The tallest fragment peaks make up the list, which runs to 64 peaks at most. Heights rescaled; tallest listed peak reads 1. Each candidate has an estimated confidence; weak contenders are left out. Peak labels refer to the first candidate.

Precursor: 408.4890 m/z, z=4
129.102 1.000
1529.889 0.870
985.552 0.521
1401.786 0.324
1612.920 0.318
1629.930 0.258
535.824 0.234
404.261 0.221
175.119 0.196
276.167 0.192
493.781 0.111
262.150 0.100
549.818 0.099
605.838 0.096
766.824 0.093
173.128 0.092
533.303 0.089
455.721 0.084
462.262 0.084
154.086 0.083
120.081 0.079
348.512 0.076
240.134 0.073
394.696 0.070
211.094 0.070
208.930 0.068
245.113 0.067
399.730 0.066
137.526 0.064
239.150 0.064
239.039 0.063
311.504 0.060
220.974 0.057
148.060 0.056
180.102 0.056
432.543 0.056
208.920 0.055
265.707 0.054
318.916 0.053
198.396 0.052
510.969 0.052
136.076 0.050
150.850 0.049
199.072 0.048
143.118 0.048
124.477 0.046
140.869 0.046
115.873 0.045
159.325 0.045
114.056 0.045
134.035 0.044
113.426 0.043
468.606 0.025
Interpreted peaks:
175.119 → y1
276.167 → y2
404.261 → y3
533.303 → y4
1401.786 → y11
1529.889 → y12
985.552 → b8
549.818 → b9 2+
605.838 → b10-NH3 2+
Suggested sequence: TKVRTRENLEKTR, confident
Modifications: none | Precursor error: -0.3 ppm | Matched intensity: 38% | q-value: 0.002 | Protein: Caveolae-associated protein 1 (CAVIN1, Q6NZI2) | Species: Homo sapiens | Measured neutral mass: 1629.927 Da | Residues whose order the peaks leave open: V3-N8

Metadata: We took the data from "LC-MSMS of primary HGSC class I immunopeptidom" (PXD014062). The sample was obtained from Homo sapiens. A protease was not used on the sample before the peptides were measured. Recorded on Q Exactive HF.